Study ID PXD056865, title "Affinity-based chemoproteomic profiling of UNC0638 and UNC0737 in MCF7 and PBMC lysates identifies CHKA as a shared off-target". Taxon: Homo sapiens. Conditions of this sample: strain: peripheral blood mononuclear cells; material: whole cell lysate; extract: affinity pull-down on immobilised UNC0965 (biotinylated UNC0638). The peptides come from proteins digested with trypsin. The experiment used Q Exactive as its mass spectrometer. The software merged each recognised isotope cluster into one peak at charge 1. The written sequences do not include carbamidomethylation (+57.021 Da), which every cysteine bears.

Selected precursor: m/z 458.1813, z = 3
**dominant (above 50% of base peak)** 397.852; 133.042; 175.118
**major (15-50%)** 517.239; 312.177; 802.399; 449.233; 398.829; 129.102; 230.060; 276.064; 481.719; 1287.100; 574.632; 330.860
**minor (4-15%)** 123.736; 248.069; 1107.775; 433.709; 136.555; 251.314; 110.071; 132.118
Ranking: {"CDACGM[Oxidation]NVHHR": "99%"}
Chemical formula: C51H81N21O18S3
Monoisotopic mass: 1371.5231 Da
Error: -0.7 ppm
Bonds covered: 5 of 10
Measured neutral mass: 1371.522 Da
Residues the ladder does not order: C1-D2, A3-C4, G5-V8
Fragment ions:
- imm(H), 110.07
- a1, 133.04
- y1, 175.12
- a2, 248.07
- b2, 276.06
- y2, 312.18
- y7 2+, 433.71
- y3, 449.23
- y7-CH4SO, 802.40